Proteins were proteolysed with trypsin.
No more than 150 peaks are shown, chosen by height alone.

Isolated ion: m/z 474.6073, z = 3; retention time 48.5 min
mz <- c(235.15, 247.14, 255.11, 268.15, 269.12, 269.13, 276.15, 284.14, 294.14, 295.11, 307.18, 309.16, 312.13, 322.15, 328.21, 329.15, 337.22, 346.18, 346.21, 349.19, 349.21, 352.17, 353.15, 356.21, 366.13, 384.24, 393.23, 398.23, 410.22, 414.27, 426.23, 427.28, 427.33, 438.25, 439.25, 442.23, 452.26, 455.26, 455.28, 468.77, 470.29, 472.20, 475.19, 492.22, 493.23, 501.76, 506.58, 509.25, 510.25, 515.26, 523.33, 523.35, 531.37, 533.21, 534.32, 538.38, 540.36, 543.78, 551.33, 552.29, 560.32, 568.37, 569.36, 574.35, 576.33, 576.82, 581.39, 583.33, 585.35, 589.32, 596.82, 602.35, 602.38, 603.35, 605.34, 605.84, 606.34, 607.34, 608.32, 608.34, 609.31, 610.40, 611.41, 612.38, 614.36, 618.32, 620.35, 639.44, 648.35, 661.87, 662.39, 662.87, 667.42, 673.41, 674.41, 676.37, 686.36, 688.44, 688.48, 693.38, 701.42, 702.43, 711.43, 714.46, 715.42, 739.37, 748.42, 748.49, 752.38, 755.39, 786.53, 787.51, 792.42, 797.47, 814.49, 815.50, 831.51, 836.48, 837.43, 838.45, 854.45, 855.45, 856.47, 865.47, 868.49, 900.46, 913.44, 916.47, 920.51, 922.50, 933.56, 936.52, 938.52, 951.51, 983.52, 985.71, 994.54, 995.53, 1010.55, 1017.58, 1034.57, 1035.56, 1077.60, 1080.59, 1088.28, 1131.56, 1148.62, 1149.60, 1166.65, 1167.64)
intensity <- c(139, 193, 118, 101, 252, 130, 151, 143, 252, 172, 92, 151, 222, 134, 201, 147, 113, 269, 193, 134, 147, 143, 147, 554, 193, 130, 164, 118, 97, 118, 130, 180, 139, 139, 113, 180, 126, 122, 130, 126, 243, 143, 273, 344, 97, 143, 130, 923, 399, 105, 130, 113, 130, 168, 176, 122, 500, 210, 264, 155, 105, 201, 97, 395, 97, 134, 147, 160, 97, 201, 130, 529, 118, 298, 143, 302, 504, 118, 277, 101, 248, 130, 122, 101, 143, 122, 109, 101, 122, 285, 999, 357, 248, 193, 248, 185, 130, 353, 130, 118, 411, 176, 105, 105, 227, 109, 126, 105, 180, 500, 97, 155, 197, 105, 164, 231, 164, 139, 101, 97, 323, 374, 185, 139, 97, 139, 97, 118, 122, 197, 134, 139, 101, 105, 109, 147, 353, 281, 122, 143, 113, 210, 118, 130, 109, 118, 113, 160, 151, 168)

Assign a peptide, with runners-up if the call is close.
  VLAQRVFVYGNR - 99%

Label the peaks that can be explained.
509.25 y4; 540.36 a5; 755.39 y6; 510.25 y4 isotope; 492.22 y4-NH3; 854.45 y7; 661.87 y11++; 608.32 y5; 346.18 y3; 551.33 b5-NH3; 667.42 b6; 568.37 b5; 814.49 b7; 329.15 y3-NH3; 605.34 y10++; 596.82 y10-NH3++; 1010.55 y8; 797.47 b7-NH3; 837.43 y7-NH3; 569.36 b5 isotope